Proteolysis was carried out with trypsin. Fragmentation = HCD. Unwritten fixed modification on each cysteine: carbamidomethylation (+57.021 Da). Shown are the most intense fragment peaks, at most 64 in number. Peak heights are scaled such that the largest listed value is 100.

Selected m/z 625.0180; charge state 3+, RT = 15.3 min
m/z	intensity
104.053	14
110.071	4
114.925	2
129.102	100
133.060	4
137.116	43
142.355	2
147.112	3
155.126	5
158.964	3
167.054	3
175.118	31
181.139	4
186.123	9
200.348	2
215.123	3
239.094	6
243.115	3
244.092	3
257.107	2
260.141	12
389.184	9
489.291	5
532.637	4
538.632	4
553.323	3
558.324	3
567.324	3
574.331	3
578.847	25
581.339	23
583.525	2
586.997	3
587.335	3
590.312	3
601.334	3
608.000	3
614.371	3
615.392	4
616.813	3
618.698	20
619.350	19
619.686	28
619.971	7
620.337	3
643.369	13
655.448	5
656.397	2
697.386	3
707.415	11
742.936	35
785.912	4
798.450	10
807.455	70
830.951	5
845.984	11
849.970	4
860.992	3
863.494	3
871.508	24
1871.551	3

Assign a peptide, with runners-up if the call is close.
MKEAKEKRQEQIAKR
Probability: 99%

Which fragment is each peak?
m/z 175.118: y1+
m/z 615.392: y5+
m/z 578.847: y9++
m/z 643.369: y10++
m/z 707.415: y11++
m/z 742.936: y12++
m/z 807.455: y13++
m/z 871.508: y14++
m/z 581.339: y14+++
m/z 260.141: b2+
m/z 389.184: b3+
m/z 785.912: b13++
m/z 849.970: b14++
m/z 798.450: y13-H2O++
m/z 243.115: b2-NH3+
m/z 104.053: Imm-M